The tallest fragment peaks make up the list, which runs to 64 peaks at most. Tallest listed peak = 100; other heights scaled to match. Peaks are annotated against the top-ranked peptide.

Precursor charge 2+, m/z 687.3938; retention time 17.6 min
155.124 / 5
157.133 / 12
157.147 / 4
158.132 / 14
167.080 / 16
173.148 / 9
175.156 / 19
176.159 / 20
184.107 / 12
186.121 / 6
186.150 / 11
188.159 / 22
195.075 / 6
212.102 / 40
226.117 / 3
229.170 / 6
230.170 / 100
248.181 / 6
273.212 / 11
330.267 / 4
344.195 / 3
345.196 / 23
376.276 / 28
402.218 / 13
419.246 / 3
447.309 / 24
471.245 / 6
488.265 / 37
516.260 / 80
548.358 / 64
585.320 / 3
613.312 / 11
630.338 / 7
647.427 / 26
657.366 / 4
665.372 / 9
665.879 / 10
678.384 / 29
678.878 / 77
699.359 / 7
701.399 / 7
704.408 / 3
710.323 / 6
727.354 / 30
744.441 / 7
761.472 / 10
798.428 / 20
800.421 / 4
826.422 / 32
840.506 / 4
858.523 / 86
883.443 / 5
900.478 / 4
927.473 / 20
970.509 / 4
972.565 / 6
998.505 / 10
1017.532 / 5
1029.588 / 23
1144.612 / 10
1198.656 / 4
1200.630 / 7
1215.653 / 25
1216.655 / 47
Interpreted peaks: 376.276 = y1 +K(+229.16); 447.309 = y2 +A; 548.358 = y3 +T; 647.427 = y4 +V; 761.472 = y5 +N; 858.523 = y6 +P; 972.565 = y7 +N; 1029.588 = y8 +G; 345.196 = b1 +(+229.16)-D; 402.218 = b2 +G; 516.260 = b3 +N; 613.312 = b4 +P; 727.354 = b5 +N; 826.422 = b6 +V; 927.473 = b7 +T; 998.505 = b8 +A; 744.441 = y5-NH3; 840.506 = y6-H2O; 710.323 = b5-NH3; 488.265 = a3; 585.320 = a4; 699.359 = a5; 798.428 = a6; 970.509 = a8; 678.384 = parent-H2O++; 678.878 = parent-NH3++; 184.107 = int. NP-CO; 212.102 = int. NP; 230.170 = whole tag
Likeliest peptide: (+229.16)-DGNPNVTAK(+229.16)
Match confidence: near certain
Also possible: none
Molecular formula: C53[13C]8H102N14[15N]2O19 | Mass error: +1.0 ppm | Residues whose order the peaks leave open: none

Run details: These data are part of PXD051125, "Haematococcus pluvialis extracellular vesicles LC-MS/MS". enzyme=trypsin.